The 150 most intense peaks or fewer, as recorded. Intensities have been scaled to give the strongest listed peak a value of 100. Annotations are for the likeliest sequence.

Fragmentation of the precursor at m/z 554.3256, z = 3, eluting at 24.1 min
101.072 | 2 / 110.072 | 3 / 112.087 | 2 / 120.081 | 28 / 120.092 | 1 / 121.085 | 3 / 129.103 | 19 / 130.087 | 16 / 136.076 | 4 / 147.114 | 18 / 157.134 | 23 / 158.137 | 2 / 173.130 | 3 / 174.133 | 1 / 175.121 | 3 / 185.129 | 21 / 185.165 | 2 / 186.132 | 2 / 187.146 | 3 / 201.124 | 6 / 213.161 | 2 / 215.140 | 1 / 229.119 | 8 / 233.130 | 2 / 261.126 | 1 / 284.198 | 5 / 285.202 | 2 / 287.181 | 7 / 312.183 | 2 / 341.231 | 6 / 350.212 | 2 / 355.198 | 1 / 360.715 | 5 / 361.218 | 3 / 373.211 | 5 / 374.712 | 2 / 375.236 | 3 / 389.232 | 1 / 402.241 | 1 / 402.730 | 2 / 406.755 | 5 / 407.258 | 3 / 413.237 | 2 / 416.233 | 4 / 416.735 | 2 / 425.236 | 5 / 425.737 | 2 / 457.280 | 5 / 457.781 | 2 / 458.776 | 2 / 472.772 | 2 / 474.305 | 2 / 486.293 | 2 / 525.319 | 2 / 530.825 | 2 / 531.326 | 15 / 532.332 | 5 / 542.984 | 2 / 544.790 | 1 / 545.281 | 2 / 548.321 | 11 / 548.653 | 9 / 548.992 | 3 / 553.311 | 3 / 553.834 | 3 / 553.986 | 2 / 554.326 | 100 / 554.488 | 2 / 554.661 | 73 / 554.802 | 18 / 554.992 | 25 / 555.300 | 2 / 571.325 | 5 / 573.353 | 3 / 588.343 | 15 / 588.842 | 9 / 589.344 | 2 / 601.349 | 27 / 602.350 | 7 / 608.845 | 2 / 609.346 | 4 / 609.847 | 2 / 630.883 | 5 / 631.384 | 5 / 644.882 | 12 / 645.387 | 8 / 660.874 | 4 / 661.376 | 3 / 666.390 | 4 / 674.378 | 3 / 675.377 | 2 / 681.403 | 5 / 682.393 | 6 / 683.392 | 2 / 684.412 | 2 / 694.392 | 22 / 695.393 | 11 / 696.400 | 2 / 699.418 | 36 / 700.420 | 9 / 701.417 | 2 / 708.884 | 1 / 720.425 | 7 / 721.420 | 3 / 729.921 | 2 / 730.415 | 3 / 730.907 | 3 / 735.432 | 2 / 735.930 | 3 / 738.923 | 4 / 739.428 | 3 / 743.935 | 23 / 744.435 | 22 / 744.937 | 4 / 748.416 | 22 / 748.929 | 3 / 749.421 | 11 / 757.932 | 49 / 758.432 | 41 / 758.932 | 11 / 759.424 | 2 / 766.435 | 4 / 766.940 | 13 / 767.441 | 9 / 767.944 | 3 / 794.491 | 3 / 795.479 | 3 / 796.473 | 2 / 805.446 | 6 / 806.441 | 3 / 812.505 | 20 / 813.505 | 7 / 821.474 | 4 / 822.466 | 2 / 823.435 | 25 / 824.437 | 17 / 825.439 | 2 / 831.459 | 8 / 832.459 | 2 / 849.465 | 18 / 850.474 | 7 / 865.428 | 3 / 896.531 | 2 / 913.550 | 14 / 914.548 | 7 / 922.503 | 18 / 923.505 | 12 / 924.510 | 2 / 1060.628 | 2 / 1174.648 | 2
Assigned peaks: 112.09 -> R-NH3 immonium | 120.08 -> F immonium | 121.09 -> F immonium isotope | 129.10 -> y1-H2O | 130.09 -> y1-NH3 | 136.08 -> Y immonium | 147.11 -> y1 | 157.13 -> a2 | 158.14 -> a2 isotope | 185.13 -> b2 | 186.13 -> b2 isotope | 187.15 -> TI-CO internal | 215.14 -> TI internal | 233.13 -> PY-CO internal | 261.13 -> PY internal | 341.23 -> b3 | 350.21 -> y6++ | 355.20 -> y3-H2O | 373.21 -> y3 | 374.71 -> b6++ | 406.76 -> y7++ | 407.26 -> y7++ isotope | 416.23 -> b7-H2O++ | 416.74 -> b7-H2O++ isotope | 425.24 -> b7++ | 425.74 -> b7++ isotope | 457.28 -> y8++ | 457.78 -> y8++ isotope | 472.77 -> b8-H2O++ | 486.29 -> y4 | 548.32 -> precursor-H2O+++ | 548.65 -> precursor-H2O+++ isotope | 548.99 -> precursor-H2O+++ 2nd isotope | 554.33 -> precursor+++ | 554.66 -> precursor+++ isotope | 554.99 -> precursor+++ 2nd isotope | 573.35 -> a5 | 588.34 -> b10++ | 588.84 -> b10++ isotope | 589.34 -> b10++ 2nd isotope | 601.35 -> b5 | 602.35 -> b5 isotope | 644.88 -> b11++ | 645.39 -> b11++ isotope | 660.87 -> y11++ | 661.38 -> y11++ isotope | 681.40 -> y6-H2O | 682.39 -> y6-NH3 | 683.39 -> y6-NH3 isotope | 699.42 -> y6 | 700.42 -> y6 isotope | 720.43 -> a6 | 729.92 -> y12-H2O++ | 738.92 -> y12++ | 739.43 -> y12++ isotope | 748.42 -> b6 | 748.93 -> b13-H2O++ | 749.42 -> b6 isotope | 757.93 -> b13++ | 758.43 -> b13++ isotope | 758.93 -> b13++ 2nd isotope | 794.49 -> y7-H2O | 795.48 -> y7-NH3 | 812.51 -> y7 | 813.51 -> y7 isotope | 821.47 -> a7 | 831.46 -> b7-H2O | 832.46 -> b7-H2O isotope | 849.47 -> b7 | 850.47 -> b7 isotope | 896.53 -> y8-NH3 | 913.55 -> y8 | 914.55 -> y8 isotope | 1060.63 -> y9
Proposed peptides:
1) AIRPYFTIGRLPEK | 0.99
Modified residues: none
Formula: C78H125N21O19
Calculated mass: 1659.9461 Da
Precursor mass error: +5.4 ppm
Share of listed intensity explained: 68%
Bond coverage: 9 of 13
Organism: Acididesulfobacillus acetoxydans
Residues the ladder does not order: A1-I2, P4-Y5, G9-R10, P12-E13

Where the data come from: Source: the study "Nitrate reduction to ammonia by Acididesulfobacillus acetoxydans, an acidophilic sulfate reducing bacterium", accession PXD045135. Material from Acididesulfobacillus acetoxydans was analysed. Recorded for this sample: strain: DSM 29876; material: cells; medium: anoxic basal medium with glycerol and yeast extract; time: mid-exponential phase; treatment: nitrate as electron acceptor (20 mM nitrate). Proteins were proteolysed with trypsin. Fragment spectra were generated by HCD and measured on Orbitrap Exploris 480.